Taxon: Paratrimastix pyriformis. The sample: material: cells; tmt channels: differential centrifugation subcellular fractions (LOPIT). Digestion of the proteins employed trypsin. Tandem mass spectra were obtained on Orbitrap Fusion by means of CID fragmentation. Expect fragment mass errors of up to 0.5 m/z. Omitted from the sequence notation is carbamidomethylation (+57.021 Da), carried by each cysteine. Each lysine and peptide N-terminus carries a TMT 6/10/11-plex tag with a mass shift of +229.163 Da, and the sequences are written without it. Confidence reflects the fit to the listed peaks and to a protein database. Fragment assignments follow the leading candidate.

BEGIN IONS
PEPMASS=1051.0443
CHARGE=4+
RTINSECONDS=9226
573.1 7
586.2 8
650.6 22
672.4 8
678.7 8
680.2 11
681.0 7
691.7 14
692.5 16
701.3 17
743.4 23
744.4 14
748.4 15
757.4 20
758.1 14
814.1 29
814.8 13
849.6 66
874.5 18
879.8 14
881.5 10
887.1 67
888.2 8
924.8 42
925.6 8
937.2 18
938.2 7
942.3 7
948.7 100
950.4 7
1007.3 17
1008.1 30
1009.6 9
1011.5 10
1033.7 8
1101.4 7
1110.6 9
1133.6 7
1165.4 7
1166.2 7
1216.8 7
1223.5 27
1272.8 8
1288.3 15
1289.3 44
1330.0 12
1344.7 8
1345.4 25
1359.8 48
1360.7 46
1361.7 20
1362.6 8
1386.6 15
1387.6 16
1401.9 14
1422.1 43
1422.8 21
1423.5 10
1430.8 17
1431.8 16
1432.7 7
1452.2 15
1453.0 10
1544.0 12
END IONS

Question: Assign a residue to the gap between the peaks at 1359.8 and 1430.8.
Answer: Measured gap 71.0 versus residue mass 71.0: a match to alanine (A).

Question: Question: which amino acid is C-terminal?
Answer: R, that is, arginine.

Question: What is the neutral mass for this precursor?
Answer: A neutral mass of 4200.148 Da follows from (m/z − 1.00728) × 4.

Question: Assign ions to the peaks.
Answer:
b8^2: 586.2
b9^2: 650.6
y6: 672.4
y7: 743.4
y7 isotope: 744.4
b11^2: 757.4
b12^2: 814.1
b6: 874.5
b13^2: 879.8
b19^3: 887.1
b20^3: 924.8
b14^2: 937.2
b21^3: 948.7
b7: 1011.5
y10: 1133.6
y19^2: 1165.4
y21^2: 1288.3
b19^2: 1330.0
y22^2: 1344.7
y12: 1359.8
y12 isotope: 1360.7
b20^2: 1386.6
b21^2: 1422.1
y13: 1430.8
y13 isotope: 1431.8
y24^2: 1452.2
y14: 1544.0

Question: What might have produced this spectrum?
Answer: {"GVCNLTHCQTLIMDEADKLLAPEFQDAGVEVLR": "almost certain"}

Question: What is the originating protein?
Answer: DEAD-box ATP-dependent RNA helicase 6 (PAPYR_4172, A0ABQ8UKN7), residues 231 to 263.

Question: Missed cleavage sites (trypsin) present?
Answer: 1 altogether: after K18.

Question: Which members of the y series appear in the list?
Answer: y6, y7, y10, y12, y13, y14, y19, y21, y22 and y24.